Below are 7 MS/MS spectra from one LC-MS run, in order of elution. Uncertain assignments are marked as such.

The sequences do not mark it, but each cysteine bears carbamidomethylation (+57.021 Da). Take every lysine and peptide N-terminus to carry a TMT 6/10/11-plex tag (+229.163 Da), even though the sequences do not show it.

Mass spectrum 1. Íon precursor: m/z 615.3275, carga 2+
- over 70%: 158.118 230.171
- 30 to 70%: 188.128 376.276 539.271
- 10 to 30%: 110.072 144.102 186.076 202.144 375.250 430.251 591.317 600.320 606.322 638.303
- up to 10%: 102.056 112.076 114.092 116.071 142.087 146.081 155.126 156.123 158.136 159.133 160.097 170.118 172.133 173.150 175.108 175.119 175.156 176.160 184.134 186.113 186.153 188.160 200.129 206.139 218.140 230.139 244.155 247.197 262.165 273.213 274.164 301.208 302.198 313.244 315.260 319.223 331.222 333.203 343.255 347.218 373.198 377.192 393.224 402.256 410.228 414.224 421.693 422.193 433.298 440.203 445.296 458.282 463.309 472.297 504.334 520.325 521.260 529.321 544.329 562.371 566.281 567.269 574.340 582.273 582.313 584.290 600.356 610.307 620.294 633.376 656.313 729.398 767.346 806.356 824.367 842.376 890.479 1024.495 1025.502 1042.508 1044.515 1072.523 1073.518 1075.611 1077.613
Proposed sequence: AEVAESK plus a calcium ion in place of two protons (+37.947 Da), site not determined
Confidence: weak
Ions assigned: immonium E (102.056) | intact tag (230.171) | a1 (273.213) | b1 (301.208) | y1 (376.276) | a2 (440.203) | y2-18 (445.296) | y2 (463.309) | a3 (539.271) | b3 (567.269) | y3-18 (574.340) | prec-18^2+ (606.322) | a4 (610.307) | b4-18 (620.294) | b4 (638.303) | b5 (767.346)

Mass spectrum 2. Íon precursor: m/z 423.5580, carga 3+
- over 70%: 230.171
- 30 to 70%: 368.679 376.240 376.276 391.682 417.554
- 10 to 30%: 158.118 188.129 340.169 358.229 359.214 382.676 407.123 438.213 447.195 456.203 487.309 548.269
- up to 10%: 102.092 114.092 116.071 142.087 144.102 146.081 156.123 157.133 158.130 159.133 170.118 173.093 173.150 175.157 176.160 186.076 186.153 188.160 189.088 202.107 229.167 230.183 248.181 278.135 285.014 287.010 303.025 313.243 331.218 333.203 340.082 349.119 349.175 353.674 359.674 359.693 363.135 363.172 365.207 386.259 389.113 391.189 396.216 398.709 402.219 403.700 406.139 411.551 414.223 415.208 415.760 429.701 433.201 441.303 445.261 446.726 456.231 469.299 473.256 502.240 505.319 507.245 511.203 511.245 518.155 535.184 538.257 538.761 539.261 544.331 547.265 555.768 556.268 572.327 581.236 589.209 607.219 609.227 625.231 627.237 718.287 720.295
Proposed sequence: no reliable match

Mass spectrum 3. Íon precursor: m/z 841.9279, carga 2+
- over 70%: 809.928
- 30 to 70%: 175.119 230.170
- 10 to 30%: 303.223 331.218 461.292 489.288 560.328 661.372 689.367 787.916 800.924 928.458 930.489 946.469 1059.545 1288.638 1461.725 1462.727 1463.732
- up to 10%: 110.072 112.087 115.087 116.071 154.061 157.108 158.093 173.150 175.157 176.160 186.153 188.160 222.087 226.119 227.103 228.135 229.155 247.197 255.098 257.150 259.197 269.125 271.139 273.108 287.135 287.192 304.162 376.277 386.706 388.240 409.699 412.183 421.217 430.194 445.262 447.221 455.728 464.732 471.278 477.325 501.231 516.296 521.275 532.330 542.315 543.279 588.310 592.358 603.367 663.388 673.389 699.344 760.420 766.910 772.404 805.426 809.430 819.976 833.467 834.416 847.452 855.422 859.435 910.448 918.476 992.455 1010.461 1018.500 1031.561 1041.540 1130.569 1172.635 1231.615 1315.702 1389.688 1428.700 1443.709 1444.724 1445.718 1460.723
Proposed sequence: TGTAEM[Oxidation]SSILE[Methyl]ER
Confidence: strong
Ions assigned: immonium R-17 (112.087) | y1-18 (157.108) | y1-17 (158.093) | y1 (175.119) | intact tag (230.170) | y2-17 (287.135) | a1 (303.223) | y2 (304.162) | b1 (331.218) | b2 (388.240) | y3-17 (430.194) | y3 (447.221) | a3 (461.292) | b3-18 (471.278) | b3 (489.288) | a4 (532.330) | b4-18 (542.315) | y4-17 (543.279) | b4 (560.328) | a5 (661.372) | y5 (673.389) | b5 (689.367) | y6 (760.420) | b6-64 (772.404) | prec-64^2+ (809.928) | y7 (847.452) | b7-64 (859.435) | y8-64 (930.489) | b8-64 (946.469) | b8-18 (992.455) | b8 (1010.461) | y10-64 (1130.569) | b10-64 (1172.635) | y11-64 (1231.615) | y12-64 (1288.638) | b11-64 (1315.702)

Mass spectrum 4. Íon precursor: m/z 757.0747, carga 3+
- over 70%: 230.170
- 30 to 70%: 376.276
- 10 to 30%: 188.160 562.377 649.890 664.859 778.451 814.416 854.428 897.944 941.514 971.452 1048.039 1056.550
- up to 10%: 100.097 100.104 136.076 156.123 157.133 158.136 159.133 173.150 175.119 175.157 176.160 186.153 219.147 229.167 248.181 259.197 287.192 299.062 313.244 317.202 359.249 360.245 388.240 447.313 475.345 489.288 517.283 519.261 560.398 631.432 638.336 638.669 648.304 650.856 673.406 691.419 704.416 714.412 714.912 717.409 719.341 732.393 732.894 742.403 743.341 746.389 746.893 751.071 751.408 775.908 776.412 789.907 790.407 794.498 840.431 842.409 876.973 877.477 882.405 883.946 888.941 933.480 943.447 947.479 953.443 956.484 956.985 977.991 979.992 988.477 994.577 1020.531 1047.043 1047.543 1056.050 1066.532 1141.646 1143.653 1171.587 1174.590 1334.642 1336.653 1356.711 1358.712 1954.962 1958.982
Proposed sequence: GTED[Dehydrated]EVEKYSESVK
Confidence: moderate
Other possibilities: GTEDE[Dehydrated]VEKYSESVK [very weak]
Ions assigned, taking the likeliest candidate: immonium Y (136.076) | intact tag (230.170) | a1 (259.197) | b1 (287.192) | y1-17 (359.249) | a2 (360.245) | y1 (376.276) | b2 (388.240) | y2 (475.345) | a3 (489.288) | b3 (517.283) | y3 (562.377) | y7^2+ (649.890) | b8^2+ (664.859) | y4-18 (673.406) | y4 (691.419) | y8^2+ (714.412) | y8^2+ M+1 (714.912) | b5 (743.341) | b9^2+ (746.389) | b9^2+ M+1 (746.893) | prec-18^3+ (751.071) | prec-17^3+ (751.408) | y5 (778.451) | b10^2+ (789.907) | b10^2+ M+1 (790.407) | a6 (814.416) | b6 (842.409) | b11^2+ (854.428) | y11^2+ (876.973) | y11^2+ M+1 (877.477) | b12-18^2+ (888.941) | b12^2+ (897.944) | y6 (941.514) | b13^2+ (947.479) | b7-18 (953.443) | b7 (971.452)

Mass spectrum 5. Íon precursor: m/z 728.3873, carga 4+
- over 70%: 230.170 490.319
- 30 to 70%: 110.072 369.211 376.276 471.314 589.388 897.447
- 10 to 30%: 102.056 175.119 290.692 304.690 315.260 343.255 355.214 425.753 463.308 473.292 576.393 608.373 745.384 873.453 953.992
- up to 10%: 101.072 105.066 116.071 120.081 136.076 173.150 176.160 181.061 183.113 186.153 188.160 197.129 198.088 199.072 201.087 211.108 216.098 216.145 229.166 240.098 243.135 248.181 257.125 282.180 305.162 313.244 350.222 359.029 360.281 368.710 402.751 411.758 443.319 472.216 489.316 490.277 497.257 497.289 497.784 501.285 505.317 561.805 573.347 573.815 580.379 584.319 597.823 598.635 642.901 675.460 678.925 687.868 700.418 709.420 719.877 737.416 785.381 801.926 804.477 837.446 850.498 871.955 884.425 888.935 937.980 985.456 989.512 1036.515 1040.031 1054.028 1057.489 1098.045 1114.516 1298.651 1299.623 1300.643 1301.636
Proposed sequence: IQHELEE[Methyl]AEERADIAESQVNK
Confidence: very weak
Other possibilities: LQHELEE[Methyl]AEERADIAESQVNK [very weak]; IQHELE[Methyl]EAEERADIAESQVNK [very weak]
Ions assigned, taking the likeliest candidate: immonium Q (101.072) | immonium E (102.056) | immonium H (110.072) | SQ-18 internal (198.088) | AE internal (201.087) | SQ internal (216.098) | intact tag (230.170) | EL internal (243.135) | b3^2+ (304.690) | a1 (315.260) | b1 (343.255) | b4^2+ (369.211) | y1 (376.276) | b5^2+ (425.753) | a2 (443.319) | b2 (471.314) | ERAD internal (472.216) | y2-17 (473.292) | b6^2+ (490.277) | y2 (490.319) | b7^2+ (561.805) | a3 (580.379) | y3 (589.388) | b13^3+ (598.635) | b3 (608.373) | y4-17 (700.418) | a4 (709.420) | b4 (737.416) | y5 (804.477) | b5 (850.498) | b13-17^2+ (888.935) | b13^2+ (897.447) | b14^2+ (953.992) | b15^2+ (989.512) | b16^2+ (1054.028)

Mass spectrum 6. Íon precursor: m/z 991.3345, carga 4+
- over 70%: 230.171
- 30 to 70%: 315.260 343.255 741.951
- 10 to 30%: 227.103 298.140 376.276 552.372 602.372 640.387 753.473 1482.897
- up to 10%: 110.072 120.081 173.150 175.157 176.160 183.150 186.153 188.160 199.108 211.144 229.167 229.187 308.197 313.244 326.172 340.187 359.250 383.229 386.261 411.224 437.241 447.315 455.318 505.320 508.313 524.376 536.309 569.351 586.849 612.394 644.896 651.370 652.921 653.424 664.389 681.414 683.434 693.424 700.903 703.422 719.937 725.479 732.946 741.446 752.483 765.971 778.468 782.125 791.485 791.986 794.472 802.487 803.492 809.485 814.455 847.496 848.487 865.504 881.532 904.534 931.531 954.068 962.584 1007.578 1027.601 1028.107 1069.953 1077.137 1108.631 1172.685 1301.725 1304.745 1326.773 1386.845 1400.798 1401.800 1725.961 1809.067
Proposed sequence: IPEAIPPKPESPPLEVPEVPPKEVTPEK selected as M+2
Confidence: very strong
Ions assigned: IP-28 internal (183.150) | TP internal (199.108) | IP internal (211.144) | PE internal (227.103) | intact tag (230.171) | PEA internal (298.140) | IPP internal (308.197) | a1 (315.260) | EVP internal (326.172) | PLE internal (340.187) | b1 (343.255) | y1-17 (359.250) | y1 (376.276) | PEAI internal (411.224) | PPLE internal (437.241) | PK internal (455.318) | y2 (505.320) | PPLEV internal (536.309) | PPK internal (552.372) | b3 (569.351) | y3 (602.372) | a4 (612.394) | b4 (640.387) | y7^2+ (644.896) | b8^2+ (652.921) | b8^2+ M+1 (653.424) | PKPE internal (681.414) | PKEV internal (683.434) | y8^2+ (693.424) | y4 (703.422) | a5 (725.479) | y9-18^2+ (732.946) | y9^2+ (741.951) | b5 (753.473) | b10^2+ (765.971) | PPKPE internal (778.468) | y10^2+ (791.485) | y10^2+ M+1 (791.986) | y5 (802.487) | y5 M+1 (803.492) | b11^2+ (809.485) | y11-17^2+ (847.496) | PPKPES internal (865.504) | PPKEVT internal (881.532) | y12^2+ (904.534) | y6 (931.531) | y13^2+ (954.068) | b15^2+ (1027.601) | b15^2+ M+1 (1028.107) | y23^3+ (1069.953) | b16^2+ (1077.137) | y9 (1482.897)

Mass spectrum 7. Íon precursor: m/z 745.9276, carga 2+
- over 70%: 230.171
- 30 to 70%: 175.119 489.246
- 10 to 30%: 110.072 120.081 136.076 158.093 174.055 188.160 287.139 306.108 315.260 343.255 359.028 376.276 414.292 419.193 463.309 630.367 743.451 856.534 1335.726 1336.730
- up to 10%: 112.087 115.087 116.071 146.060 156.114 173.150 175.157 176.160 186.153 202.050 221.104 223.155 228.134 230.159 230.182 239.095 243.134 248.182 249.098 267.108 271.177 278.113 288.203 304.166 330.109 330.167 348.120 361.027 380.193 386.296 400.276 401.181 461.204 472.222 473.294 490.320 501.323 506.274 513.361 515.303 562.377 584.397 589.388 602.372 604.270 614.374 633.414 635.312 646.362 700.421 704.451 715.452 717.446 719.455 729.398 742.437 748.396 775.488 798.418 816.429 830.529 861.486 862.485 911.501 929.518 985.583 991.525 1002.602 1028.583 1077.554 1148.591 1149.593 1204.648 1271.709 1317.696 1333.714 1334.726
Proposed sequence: LASELLEW[Dioxidation]IR
Confidence: strong
Ions assigned: immonium R-17 (112.087) | y1-17 (158.093) | y1 (175.119) | intact tag (230.171) | y2-17 (271.177) | y2 (288.203) | a1 (315.260) | SEL internal (330.167) | b1 (343.255) | a2 (386.296) | b2 (414.292) | LEW[Dioxidation] internal (461.204) | y3-17 (489.246) | b3 (501.323) | y3 (506.274) | a4 (602.372) | b4 (630.367) | y4 (635.312) | a5 (715.452) | b5 (743.451) | y5 (748.396) | b6 (856.534) | y6 (861.486) | b7 (985.583) | y8 (1077.554) | y9 (1148.591) | y9 M+1 (1149.593)

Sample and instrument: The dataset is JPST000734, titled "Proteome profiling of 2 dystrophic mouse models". This one is from Mus musculus. Conditions of this sample: strain: C57BL/6 background; material: tibialis anterior muscle; health: mixed: healthy and Duchenne muscular dystrophy models; multiplexed genotypes: wild type, mdx, mdx52 (3 mice each); fraction: IEF fraction 49. Enzyme used for proteolysis: trypsin. MS instrument: Q Exactive | fragmentation: HCD.